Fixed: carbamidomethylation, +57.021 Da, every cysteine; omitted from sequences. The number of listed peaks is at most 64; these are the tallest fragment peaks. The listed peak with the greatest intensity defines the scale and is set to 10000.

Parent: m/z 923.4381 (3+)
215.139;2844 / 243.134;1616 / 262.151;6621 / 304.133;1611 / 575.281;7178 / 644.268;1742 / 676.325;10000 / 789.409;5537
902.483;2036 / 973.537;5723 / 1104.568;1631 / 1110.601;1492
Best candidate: SSPSSSFPEIVCVGETMALITPTDSR (very likely)
Chemical formula: C117H190N30O43S2
Intensity explained: 93%
Bonds covered: 7 of 25
Measured neutral mass: 2767.292 Da
Residues whose order the peaks leave open: S1-T16, P22-D24, S25-R26
Fragment matches:
ion	m/z
internal IT	215.139
internal EI	243.134
y2	262.151
internal TMA	304.133
y5	575.281
y6	676.325
y7	789.409
y8	902.483
y9	973.537
y10	1104.568

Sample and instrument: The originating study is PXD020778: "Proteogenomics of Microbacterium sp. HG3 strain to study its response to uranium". The analysed material came from Microbacterium sp. Sample conditions: strain: HG3. Proteolysis was carried out with trypsin. Acquisition was done on Q Exactive HF.